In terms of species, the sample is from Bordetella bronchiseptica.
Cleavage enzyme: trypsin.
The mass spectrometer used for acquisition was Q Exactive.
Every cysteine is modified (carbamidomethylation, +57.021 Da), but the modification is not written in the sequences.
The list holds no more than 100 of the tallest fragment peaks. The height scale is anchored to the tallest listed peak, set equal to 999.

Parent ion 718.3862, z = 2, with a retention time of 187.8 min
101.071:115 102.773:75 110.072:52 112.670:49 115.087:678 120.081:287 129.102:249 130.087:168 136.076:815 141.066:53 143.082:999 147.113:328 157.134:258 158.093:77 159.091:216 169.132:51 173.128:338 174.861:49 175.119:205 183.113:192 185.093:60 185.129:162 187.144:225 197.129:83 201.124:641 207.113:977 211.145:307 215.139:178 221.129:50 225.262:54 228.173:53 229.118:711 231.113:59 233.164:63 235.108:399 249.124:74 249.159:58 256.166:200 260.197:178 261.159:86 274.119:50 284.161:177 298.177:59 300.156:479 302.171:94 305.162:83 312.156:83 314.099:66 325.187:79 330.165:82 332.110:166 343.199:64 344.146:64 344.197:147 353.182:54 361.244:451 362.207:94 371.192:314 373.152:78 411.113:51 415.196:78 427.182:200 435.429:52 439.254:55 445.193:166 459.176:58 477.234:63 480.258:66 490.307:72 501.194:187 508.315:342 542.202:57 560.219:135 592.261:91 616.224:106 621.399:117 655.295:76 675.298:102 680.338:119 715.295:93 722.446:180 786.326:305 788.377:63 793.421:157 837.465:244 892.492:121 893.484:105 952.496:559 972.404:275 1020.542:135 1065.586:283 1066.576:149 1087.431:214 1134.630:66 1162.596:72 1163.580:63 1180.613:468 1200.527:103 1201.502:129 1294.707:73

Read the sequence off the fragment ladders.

The precursor, m/z 718.3862 with charge state 2+, has neutral mass 1434.758 Da.

Stepping through the y ions from the C-terminus, beginning from water plus a proton (19.018):
y1 147.113: +128.095 = K
y2 260.197: +113.084 = L/I
y3 361.244: +101.047 = T
y4 508.315: +147.071 = F
y5 621.399: +113.084 = L/I
y6 722.446: +101.047 = T
y7 837.465: +115.019 = D
y8 952.496: +115.031 = D
y9 1065.586: +113.090 = L/I
y10 1180.613: +115.027 = D
End of the y ladder to MH+: 255.15 = a gap that fits R + V (order open)

b series, N-terminal end first, starting from the mass of a proton (1.007):
b2 143.082: +142.075 = perhaps A + A
b3 256.166: +113.084 = L/I
b4 371.192: +115.026 = D

Result: {142.075}LDLDDTLFTLK, incomplete where a mass is shown. L = Leu or Ile.

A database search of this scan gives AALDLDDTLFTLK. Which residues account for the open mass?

- AA: calculated 142.074, observed 142.075
Its calculated mass is 1434.761 Da, and the precursor gives 1434.758.

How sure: 99%
Marked peaks:
115.087,a2
120.081,immonium F
129.102,y1-18
130.087,y1-17
143.082,b2
147.113,y1
228.173,a3
256.166,b3
260.197,y2
300.156,ALD internal
312.156,DTL-18 internal
314.099,DDT-18 internal
330.165,DTL internal
332.110,DDT internal
343.199,a4
344.146,DLD internal
344.197,TLF-18 internal
353.182,b4-18
361.244,y3
362.207,TLF internal
371.192,b4
445.193,LDDT internal
459.176,DLDD internal
477.234,DTLF internal
490.307,y4-18
508.315,y4
621.399,y5
722.446,y6
837.465,y7
952.496,y8
1065.586,y9
1162.596,y10-18
1163.580,y10-17
1180.613,y10